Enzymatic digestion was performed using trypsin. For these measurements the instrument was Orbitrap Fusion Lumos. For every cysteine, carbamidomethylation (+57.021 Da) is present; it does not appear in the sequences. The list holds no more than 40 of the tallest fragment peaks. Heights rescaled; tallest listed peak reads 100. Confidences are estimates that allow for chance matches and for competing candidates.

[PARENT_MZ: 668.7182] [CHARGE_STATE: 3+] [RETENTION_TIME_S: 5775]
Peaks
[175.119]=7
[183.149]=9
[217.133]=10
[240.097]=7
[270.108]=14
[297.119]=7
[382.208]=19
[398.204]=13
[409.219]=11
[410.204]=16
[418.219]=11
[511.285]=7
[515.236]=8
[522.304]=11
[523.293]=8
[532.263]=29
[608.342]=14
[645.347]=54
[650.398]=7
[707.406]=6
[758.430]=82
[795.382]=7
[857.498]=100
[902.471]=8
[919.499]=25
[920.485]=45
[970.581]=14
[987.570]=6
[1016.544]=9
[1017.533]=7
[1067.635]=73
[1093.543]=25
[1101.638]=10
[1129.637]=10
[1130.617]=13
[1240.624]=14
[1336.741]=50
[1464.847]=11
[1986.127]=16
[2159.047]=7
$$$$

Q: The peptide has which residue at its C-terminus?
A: R (arginine).

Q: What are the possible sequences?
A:
  QQGIIKPGDPIVLLNGWR	almost certain, 99%

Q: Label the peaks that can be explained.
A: y1 (175.119), y3 (418.219), y4 (532.263), y5 (645.347), y6 (758.430), y7 (857.498), y8 (970.581), y9 (1067.635), y12 (1336.741), y4-NH3 (515.236), b2-NH3 (240.097), b3-NH3 (297.119), b4-H2O (409.219), b4-NH3 (410.204), b5-H2O (522.304), b6-H2O (650.398), b9-H2O (919.499), b9-NH3 (920.485), b10-H2O (1016.544), b10-NH3 (1017.533), b11-H2O (1129.637), b11-NH3 (1130.617), int PGD (270.108), int KPGD (398.204)

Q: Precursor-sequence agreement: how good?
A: The m/z should be 668.7178 in theory, so the error is +0.6 ppm.

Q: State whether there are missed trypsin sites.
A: The peptide contains none.

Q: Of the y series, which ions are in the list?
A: y1, y3, y4, y5, y6, y7, y8, y9 and y12.

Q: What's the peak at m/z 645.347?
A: m/z 645.347 is due to y5, that is, the last 5 residues (LNGWR), charge 1+.